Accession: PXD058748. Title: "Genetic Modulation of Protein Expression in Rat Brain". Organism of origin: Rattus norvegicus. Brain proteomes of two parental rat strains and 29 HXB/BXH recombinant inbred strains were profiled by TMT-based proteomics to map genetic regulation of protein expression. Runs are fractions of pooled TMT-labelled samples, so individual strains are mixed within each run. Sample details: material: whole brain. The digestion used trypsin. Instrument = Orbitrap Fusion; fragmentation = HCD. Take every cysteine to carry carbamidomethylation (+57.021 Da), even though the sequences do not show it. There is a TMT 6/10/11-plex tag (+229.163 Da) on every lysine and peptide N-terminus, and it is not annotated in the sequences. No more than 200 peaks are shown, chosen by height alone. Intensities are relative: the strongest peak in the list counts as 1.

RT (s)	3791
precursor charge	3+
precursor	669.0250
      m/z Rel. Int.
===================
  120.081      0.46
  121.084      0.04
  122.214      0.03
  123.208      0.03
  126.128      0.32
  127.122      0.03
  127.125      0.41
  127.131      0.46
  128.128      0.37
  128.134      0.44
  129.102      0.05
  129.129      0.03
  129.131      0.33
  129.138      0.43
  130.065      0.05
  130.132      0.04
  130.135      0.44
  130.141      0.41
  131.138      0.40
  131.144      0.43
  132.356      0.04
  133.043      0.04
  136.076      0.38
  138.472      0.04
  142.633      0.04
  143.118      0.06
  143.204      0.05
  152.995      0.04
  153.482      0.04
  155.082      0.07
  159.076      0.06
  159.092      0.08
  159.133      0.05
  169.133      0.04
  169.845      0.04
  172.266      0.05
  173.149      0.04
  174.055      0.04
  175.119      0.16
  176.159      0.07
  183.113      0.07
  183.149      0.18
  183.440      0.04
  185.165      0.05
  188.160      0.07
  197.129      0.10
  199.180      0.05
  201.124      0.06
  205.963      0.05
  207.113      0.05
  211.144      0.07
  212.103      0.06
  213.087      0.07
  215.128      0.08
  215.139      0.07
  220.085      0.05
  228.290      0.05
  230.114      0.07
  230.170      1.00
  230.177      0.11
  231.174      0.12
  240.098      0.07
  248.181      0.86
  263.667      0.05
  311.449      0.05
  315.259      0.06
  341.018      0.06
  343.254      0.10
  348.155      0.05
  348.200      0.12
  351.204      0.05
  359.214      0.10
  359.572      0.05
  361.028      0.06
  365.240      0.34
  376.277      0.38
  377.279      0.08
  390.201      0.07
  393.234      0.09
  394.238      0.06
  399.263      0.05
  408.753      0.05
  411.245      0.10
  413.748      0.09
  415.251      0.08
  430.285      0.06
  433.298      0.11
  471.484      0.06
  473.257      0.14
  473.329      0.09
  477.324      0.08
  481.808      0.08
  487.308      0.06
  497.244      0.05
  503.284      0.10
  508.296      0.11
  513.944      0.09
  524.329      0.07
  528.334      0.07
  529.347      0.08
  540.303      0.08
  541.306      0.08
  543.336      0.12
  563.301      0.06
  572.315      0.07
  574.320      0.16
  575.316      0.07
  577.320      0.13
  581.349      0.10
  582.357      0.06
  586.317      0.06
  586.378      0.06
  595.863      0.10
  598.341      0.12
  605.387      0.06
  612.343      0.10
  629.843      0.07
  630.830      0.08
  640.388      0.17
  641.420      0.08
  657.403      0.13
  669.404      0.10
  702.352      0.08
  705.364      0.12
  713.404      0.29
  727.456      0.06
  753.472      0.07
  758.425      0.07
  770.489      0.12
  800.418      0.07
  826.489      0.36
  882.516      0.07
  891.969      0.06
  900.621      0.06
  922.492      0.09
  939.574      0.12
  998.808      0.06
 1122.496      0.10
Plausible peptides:
- CLAMCEQILGALLQR (90%)
Intensity explained: 39%
Bonds covered: 9 of 14
Source protein: N-acylglucosamine 2-epimerase (Renbp, P51607)
Position in protein: 386-400
Species: Rattus norvegicus
Peak annotations:
| m/z | ion |
|---|---|
| 126.128 | reporter ion |
| 127.122 | reporter ion |
| 127.125 | reporter ion |
| 127.131 | reporter ion |
| 128.128 | reporter ion |
| 128.134 | reporter ion |
| 129.129 | reporter ion |
| 129.131 | reporter ion |
| 129.138 | reporter ion |
| 130.132 | reporter ion |
| 130.135 | reporter ion |
| 130.141 | reporter ion |
| 131.138 | reporter ion |
| 131.144 | reporter ion |
| 133.043 | immonium C(cam) |
| 175.119 | y1 |
| 230.170 | cleaved tag |
| 231.174 | cleaved tag iso1 |
| 390.201 | b1 |
| 503.284 | b2 |
| 529.347 | y4 |
| 574.320 | b3 |
| 657.403 | y6 |
| 705.364 | b4 |
| 770.489 | y7 |
| 1122.496 | b7 |